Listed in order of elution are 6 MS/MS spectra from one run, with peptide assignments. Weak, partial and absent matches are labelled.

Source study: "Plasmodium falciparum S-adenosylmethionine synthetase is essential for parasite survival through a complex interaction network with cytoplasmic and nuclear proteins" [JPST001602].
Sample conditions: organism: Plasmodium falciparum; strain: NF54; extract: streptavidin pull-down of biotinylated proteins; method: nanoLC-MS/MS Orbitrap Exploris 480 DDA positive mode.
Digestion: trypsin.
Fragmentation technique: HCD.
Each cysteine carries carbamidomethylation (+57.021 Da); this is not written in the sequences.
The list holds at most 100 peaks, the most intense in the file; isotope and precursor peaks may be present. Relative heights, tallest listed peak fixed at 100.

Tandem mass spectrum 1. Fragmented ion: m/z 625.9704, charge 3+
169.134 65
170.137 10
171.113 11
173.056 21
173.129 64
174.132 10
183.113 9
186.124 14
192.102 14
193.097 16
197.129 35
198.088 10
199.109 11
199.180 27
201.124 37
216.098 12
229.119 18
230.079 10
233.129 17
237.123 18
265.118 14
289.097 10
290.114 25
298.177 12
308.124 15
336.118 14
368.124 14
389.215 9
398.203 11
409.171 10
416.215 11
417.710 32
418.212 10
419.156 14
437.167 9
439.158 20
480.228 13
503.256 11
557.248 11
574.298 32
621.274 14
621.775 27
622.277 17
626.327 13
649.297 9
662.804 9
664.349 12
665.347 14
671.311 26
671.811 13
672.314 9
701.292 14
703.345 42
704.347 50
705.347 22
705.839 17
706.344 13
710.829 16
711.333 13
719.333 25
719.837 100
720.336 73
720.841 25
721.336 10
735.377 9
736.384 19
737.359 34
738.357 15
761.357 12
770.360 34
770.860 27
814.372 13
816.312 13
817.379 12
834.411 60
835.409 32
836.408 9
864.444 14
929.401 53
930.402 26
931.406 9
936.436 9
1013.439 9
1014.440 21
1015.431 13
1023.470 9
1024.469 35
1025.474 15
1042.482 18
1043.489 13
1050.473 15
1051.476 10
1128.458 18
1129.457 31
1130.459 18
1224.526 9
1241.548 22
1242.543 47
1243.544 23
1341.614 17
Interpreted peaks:
834.411 y7
929.401 b8
201.124 a2
1024.469 b9-H2O
737.359 y6
417.710 y7²⁺
574.298 y5
835.409 y7+i
930.402 b8+i
439.158 internal AHDD
1042.482 b9
229.119 b2
1025.474 b9-H2O+i
738.357 y6+i
368.124 internal HDD
1043.489 b9+i
814.372 b7
817.379 y7-NH3
503.256 y4
418.212 y7²⁺+i
649.297 y11-NH3²⁺
836.408 y7+2i
931.406 b8+2i
389.215 y3
Best match: IDYVAHDDIPYANNQK
Confidence: confident, 99%

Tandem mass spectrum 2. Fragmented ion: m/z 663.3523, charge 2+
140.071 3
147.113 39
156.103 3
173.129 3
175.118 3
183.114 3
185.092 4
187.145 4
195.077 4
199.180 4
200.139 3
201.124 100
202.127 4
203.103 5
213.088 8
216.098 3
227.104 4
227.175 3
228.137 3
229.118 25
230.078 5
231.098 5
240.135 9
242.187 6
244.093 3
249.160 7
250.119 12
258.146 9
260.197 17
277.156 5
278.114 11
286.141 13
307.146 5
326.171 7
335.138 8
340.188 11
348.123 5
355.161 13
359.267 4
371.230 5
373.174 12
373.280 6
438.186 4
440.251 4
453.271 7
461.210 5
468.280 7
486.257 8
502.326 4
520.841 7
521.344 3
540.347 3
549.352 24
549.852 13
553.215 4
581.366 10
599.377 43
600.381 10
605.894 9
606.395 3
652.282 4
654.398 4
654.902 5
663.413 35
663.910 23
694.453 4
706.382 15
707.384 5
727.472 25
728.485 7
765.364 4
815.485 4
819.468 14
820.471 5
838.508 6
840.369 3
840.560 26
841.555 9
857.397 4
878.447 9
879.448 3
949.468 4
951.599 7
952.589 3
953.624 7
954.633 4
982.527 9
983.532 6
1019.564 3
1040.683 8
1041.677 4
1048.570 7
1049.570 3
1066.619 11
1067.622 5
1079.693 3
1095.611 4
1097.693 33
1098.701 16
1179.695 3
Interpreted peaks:
147.113 y1
706.382 y6
819.468 y7
982.527 y8
213.088 b2-H2O
326.171 b3-H2O
983.532 y8+i
820.471 y7+i
707.384 y6+i
203.103 a2
231.098 b2
1095.611 y9
359.267 y3
Best match: ETLYISMELVK
Confidence: probable, 85%
Other contenders: ETLYISMEVLK (unlikely, 5%)
Likely also present: DIGSLLKPEILK, charge 2, m/z 663.41; its peaks: b2 229.118, y2 260.197, b3 286.141, b4 373.174, y3 373.280, b5 486.257, y4 502.326, y5 599.377, y6 727.472, y7 840.560, b10 1066.619, y10 1097.693, b11 1179.695

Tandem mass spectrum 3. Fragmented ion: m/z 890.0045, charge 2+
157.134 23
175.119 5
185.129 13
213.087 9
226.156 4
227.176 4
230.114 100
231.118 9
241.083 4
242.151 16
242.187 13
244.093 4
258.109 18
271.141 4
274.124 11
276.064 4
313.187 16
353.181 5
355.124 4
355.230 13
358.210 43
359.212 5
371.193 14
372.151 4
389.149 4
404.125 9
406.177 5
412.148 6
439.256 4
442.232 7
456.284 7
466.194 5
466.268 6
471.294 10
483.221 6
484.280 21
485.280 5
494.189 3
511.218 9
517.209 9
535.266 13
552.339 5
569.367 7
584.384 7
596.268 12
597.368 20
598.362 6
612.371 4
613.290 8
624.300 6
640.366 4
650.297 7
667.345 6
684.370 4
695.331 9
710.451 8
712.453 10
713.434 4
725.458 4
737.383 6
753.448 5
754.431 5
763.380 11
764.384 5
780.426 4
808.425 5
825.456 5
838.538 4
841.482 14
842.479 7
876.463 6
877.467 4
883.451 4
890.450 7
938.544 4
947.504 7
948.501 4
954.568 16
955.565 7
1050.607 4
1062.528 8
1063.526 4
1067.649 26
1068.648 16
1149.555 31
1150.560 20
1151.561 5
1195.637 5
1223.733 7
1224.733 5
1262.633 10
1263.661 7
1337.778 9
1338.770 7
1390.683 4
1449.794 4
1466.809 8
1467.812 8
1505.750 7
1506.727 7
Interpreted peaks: no ion series assigned
Best match: unassigned
Seems to contain ions of: ICDQISDAILDSCLR, charge 2, m/z 889.92; its peaks: y1 175.119, b2 274.124, b3 389.149, b4 517.209, y4 535.266, y5 650.297, y6 763.380, y7 876.463, y8 947.504, y9 1062.528, y10 1149.555, y11 1262.633

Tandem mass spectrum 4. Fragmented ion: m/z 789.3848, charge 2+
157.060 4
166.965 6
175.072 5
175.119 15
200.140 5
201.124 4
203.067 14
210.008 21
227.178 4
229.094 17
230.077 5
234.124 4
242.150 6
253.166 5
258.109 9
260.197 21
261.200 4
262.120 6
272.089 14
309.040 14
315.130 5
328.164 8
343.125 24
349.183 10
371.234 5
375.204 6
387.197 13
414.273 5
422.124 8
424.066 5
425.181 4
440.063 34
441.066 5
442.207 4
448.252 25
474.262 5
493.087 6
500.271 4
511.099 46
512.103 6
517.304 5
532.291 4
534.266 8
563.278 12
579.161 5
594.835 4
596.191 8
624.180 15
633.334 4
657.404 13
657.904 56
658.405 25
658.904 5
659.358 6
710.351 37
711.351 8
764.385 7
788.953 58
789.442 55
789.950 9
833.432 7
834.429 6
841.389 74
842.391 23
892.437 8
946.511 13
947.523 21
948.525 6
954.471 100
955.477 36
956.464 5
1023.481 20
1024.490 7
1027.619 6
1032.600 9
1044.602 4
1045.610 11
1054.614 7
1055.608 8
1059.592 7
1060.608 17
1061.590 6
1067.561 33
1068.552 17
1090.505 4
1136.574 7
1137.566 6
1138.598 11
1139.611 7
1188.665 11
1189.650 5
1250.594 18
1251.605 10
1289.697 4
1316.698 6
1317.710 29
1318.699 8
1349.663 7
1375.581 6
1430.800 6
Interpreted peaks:
1023.481 y8
1250.594 y10
229.094 b2
175.119 y1
387.197 y3
1251.605 y10+i
534.266 y4
328.164 b3
892.437 y7
1024.490 y8+i
764.385 y6
1136.574 y9
1349.663 y11
442.207 b4
633.334 y5
425.181 b4-NH3
Best match: NNVNIMQMVFPDR
Confidence: probable, 90%

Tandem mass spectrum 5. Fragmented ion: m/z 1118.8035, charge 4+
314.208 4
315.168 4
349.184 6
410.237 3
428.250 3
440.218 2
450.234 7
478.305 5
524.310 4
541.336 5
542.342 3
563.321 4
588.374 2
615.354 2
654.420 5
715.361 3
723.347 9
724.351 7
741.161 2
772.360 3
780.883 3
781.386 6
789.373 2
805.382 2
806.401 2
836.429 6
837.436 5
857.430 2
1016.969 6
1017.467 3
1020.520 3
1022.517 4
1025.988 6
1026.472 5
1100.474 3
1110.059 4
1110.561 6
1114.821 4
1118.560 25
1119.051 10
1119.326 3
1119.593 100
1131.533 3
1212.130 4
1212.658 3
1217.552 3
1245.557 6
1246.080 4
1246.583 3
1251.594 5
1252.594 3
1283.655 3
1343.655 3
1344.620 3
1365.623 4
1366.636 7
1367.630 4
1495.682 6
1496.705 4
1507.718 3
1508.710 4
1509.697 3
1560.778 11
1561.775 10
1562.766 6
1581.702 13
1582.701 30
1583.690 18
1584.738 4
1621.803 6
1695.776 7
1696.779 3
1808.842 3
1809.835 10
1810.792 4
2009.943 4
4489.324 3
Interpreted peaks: no ion series assigned
Best match: unidentified
Seems to contain ions of: ILSLNISEDNNWLCLTSSR, charge 2, m/z 1118.06; its peaks: b3 314.208, y3 349.184, y4 450.234, b5 541.336, b6 654.420, y6 723.347, y7 836.429, y11 1365.623, y13 1581.702

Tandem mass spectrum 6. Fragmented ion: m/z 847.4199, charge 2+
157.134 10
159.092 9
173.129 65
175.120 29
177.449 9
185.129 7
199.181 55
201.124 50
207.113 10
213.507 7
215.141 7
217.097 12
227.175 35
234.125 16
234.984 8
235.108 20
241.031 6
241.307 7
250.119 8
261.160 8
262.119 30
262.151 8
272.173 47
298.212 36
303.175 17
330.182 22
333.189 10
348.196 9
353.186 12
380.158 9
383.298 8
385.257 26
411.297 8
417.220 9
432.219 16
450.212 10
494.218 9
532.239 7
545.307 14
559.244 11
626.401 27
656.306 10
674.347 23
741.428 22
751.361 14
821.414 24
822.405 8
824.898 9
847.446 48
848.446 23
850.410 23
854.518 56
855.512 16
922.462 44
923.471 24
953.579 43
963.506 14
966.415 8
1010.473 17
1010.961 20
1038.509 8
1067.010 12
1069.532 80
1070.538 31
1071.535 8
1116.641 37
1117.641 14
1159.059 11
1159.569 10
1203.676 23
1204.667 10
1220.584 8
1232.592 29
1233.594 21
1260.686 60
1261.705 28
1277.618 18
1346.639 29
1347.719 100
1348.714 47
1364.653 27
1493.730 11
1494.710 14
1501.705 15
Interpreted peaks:
1069.532 y8
173.129 a2
201.124 b2
922.462 y7
1070.538 y8+i
1232.592 y9
1346.639 y10
175.120 y1
923.471 y7+i
821.414 y6
674.347 y5
330.182 b3-H2O
1233.594 y9+i
303.175 y2
432.219 y3
1501.705 b12-H2O
545.307 y4
1493.730 y11
348.196 b3
1071.535 y8+2i
Best match: SLFNYFTFEIEQR
Confidence: confident, 99%